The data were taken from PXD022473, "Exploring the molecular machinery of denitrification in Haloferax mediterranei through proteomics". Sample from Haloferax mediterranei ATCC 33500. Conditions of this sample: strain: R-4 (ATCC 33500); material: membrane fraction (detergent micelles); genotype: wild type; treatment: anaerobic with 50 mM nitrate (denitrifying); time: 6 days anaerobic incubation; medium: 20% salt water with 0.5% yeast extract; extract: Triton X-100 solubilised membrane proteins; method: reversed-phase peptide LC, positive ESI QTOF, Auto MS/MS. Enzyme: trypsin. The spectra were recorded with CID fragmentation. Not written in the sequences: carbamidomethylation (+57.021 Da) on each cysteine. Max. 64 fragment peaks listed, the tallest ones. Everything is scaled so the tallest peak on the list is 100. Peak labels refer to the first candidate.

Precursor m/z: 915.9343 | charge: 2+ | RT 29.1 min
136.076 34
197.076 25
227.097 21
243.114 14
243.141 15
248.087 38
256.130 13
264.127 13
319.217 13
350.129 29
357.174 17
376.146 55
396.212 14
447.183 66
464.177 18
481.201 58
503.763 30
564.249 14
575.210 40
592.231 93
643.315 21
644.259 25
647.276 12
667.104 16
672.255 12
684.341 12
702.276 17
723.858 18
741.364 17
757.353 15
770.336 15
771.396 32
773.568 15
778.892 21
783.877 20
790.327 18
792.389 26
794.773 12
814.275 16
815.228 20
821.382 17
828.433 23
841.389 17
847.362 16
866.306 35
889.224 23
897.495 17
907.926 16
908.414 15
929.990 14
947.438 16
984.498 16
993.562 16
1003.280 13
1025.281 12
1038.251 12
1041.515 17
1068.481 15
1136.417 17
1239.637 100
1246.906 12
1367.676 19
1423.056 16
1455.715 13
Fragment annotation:
- 248.087: y3
- 376.146: y5
- 447.183: y6
- 643.315: y8
- 771.396: y9
- 984.498: y11
- 1041.515: y12
- 1239.637: y14
- 1367.676: y15
- 684.341: y15++
- 741.364: y16++
- 350.129: b3
- 464.177: b4
- 592.231: b5
- 790.327: b7
- 847.362: b8
- 1455.715: b14
- 792.389: b16++
- 575.210: b5-NH3
- 672.255: b6-NH3
- 783.877: b16-NH3++
- 243.141: internal NK
- 256.130: internal PTG
- 136.076: immonium Y
Sequence: YADNQPTGVNKPVAGAGGD - 0.99
Calculated monoisotopic mass: 1829.8544 Da | Share of listed intensity explained: 50% | Bonds covered: 10 of 18 | Observed mass: 1829.854 Da